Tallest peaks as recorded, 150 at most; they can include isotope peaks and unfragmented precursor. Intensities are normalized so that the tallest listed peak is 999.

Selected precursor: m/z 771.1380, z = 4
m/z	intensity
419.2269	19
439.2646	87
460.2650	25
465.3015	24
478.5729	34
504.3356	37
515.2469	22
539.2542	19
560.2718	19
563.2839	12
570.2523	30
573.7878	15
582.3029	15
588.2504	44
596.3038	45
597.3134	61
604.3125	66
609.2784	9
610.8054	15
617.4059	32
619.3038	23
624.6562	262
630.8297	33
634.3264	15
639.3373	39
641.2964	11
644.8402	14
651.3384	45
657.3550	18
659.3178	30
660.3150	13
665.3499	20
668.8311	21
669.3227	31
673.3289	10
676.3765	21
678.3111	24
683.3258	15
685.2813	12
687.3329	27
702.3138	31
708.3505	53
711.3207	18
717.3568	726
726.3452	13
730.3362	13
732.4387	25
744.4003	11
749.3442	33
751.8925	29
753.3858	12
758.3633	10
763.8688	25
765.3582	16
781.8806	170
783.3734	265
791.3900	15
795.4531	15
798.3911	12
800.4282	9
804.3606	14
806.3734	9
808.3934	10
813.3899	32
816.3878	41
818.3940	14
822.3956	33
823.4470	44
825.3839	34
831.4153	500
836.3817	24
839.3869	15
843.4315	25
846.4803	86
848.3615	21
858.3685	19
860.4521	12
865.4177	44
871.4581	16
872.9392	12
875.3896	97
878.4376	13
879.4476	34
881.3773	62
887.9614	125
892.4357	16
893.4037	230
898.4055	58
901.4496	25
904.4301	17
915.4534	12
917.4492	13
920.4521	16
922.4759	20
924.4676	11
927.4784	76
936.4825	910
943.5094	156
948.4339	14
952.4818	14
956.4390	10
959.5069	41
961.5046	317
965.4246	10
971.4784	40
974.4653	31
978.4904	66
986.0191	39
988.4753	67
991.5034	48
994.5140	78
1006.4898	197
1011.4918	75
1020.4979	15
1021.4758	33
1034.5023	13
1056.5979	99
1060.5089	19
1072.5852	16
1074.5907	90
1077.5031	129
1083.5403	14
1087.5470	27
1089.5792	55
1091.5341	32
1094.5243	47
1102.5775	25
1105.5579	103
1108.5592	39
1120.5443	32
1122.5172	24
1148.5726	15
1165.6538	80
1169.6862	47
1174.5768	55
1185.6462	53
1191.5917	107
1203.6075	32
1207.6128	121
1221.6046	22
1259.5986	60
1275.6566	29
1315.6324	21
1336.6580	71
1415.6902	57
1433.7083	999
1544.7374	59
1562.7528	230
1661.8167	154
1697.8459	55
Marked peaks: {"753.3858": "y(7)", "1203.6075": "y(10)", "1433.7083": "y(12)", "717.3568": "y(12)^2", "478.5729": "y(12)^3", "1562.7528": "y(13)", "781.8806": "y(13)^2", "1661.8167": "y(14)", "831.4153": "y(14)^2", "887.9614": "y(15)^2", "1315.6324": "y(11)-17", "1415.6902": "y(12)-18", "708.3505": "y(12)-18^2", "1544.7374": "y(13)-18", "822.3956": "y(14)-18^2", "879.4476": "y(15)-17^2", "961.5046": "b(9)-17", "751.8925": "b(14)-17^2"}
Peptide matches:
* HLQGDGITK[Formyl]EVTLVETEM[Oxidation]RFVSFSTGR (prob. 0.15)
* [Formyl]-HLQGDGITKEVTLVETEM[Oxidation]RFVSFSTGR (prob. 0.10)
* HLQGDGITKEVT[Formyl]LVETEM[Oxidation]RFVSFSTGR (prob. 0.05)
* HLQGDGIT[Formyl]KEVTLVETEM[Oxidation]RFVSFSTGR (prob. 0.05)
Precursor neutral mass: 3080.523 Da

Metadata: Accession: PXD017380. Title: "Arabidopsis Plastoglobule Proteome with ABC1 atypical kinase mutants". Species sampled: Arabidopsis thaliana. Experimental condition: strain: Col-0; time: 2.5 weeks growth; medium: soil, 16 hour photoperiod. Digestion protease: trypsin. What were the spectra measured on? Q Exactive.